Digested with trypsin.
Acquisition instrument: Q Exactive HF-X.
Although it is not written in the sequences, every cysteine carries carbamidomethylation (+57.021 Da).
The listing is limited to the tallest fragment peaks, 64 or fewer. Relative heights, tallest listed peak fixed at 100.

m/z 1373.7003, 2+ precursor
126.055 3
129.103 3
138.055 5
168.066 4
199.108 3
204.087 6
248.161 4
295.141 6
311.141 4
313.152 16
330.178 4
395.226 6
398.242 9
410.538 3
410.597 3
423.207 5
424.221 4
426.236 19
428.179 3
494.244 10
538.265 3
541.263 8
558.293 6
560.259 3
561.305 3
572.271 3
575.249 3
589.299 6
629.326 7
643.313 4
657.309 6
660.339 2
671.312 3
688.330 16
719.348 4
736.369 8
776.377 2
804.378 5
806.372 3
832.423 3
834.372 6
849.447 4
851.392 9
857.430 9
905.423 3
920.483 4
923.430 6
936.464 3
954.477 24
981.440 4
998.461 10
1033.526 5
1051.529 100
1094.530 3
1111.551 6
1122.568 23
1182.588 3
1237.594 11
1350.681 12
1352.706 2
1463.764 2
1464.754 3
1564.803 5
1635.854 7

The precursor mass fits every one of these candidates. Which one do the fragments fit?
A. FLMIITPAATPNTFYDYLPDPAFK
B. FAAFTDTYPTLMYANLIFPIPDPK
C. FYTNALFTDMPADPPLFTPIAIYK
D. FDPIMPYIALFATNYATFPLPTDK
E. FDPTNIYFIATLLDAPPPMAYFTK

E fits best. How many b and y ions does each candidate match? 0 for A, 1 for B, 2 for C, 0 for D and 19 for E.

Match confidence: very high
Explained peaks: 248.161: y2, 395.226: y3, 558.293: y4, 629.326: y5, 857.430: y7, 954.477: y8, 1051.529: y9, 1122.568: y10, 1237.594: y11, 1350.681: y12, 1463.764: y13, 1564.803: y14, 1635.854: y15, 575.249: b5, 688.330: b6, 851.392: b7, 998.461: b8, 1111.551: b9, 1182.588: b10, 129.103: y1-H2O, 541.263: y4-NH3, 936.464: y8-H2O, 1033.526: y9-H2O, 671.312: b6-NH3, 834.372: b7-NH3, 981.440: b8-NH3, 1094.530: b9-NH3, 660.339: a6, 199.108: internal PT, 295.141: internal PTN-H2O, 311.141: internal YF, 313.152: internal PTN, 423.207: internal PPPM, 424.221: internal IYF, 426.236: internal PTNI, 428.179: internal DPTN, 494.244: internal PPPMA, 538.265: internal NIYF, 560.259: internal PPMAY, 589.299: internal PTNIY, 657.309: internal PPPMAY, 736.369: internal PTNIYF